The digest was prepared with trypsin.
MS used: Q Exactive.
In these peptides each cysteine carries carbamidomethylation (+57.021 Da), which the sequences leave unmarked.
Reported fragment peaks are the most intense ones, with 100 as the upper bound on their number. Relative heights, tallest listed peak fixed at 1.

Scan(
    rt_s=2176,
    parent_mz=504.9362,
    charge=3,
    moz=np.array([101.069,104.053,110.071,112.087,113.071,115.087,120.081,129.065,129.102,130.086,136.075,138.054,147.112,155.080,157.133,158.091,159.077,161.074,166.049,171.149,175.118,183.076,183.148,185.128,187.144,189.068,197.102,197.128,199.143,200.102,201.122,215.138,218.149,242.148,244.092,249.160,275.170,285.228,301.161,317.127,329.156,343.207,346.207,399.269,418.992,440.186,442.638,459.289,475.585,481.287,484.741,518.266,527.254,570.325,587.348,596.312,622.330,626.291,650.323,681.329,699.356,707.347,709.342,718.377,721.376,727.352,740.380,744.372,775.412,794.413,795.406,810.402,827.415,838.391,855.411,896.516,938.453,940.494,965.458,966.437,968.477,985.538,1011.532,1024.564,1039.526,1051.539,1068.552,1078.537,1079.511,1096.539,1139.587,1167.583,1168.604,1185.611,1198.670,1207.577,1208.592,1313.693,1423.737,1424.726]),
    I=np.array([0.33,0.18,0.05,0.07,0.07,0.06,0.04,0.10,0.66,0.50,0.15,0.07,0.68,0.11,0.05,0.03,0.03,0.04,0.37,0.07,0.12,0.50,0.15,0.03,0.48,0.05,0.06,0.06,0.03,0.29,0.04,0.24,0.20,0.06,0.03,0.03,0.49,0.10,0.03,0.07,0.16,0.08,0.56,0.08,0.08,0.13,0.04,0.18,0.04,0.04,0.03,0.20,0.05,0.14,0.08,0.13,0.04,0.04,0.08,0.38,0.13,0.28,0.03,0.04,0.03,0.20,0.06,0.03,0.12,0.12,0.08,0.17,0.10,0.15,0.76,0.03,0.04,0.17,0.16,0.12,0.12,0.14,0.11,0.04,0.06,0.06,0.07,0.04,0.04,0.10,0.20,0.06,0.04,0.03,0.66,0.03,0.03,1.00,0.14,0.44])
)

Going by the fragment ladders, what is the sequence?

The neutral mass is 1511.787 Da for the 3+ precursor at m/z 504.9362.

With water plus a proton (19.018) as the starting point, the y ladder from the C-terminus reads:
y1 147.112: +128.094 = K
y2 218.149: +71.037 = A
y3 275.170: +57.021 = G
y4 346.207: +71.037 = A
y5 459.289: +113.082 = L/I
y6 587.348: +128.059 = Q
y8 775.412: +188.064 = possibly G + M, or S + T (order not shown)
y10 985.538: +210.126 = possibly L/I + P (order not shown)
y12 1198.670: +213.132 = possibly G + R (order not shown)
y13 1313.693: +115.023 = D
Final y -> MH+: 199.10 = possibly A + Q (order not shown)

Starting from a proton (1.007), the b series reads from the N-terminus:
b2 200.102: +199.095 = possibly A + Q (order not shown)
b? 795.406: +595.304 = an unread stretch
b? 1167.583: +372.177 = possibly W + W

The complement of y 775.412 lies 57.02 from b 795.406: G
The complement of y 587.348 lies 131.05 from b 795.406: M

The steps fix [199.095]D[213.132][210.126]GMQLAGAK, where a mass stands for residues that they leave open. Leu and Ile weigh the same, so both are written L.

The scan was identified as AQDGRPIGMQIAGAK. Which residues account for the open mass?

AQ weighs 199.096, for the gap of 199.095.
GR weighs 213.123, for the gap of 213.132.
PI weighs 210.137, for the gap of 210.126.
The peptide's calculated mass is 1511.788 Da.

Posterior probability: 99%
Assigned peaks: y13 (1313.69); y1 (147.11); y12 (1198.67); y1-H2O (129.10); y4 (346.21); b2-NH3 (183.08); y1-NH3 (130.09); y3 (275.17); y14-NH3 (1424.73); Q immonium (101.07); b2 (200.10); a11 (1139.59); y2 (218.15); y5 (459.29); M immonium (104.05); int. DGR (329.16); y6-NH3 (570.33); y14-H2O (1423.74); y10 (985.54); y8 (775.41); int. AG (129.07); b8 (795.41); y6 (587.35); int. GMQ (317.13); R-NH3 immonium (112.09); int. QI (242.15); b11 (1167.58); int. GM (189.07); int. IA-CO (157.13); int. GM-CO (161.07); y2-NH3 (201.12); y14(2+) (721.38); int. IA (185.13); int. QD (244.09)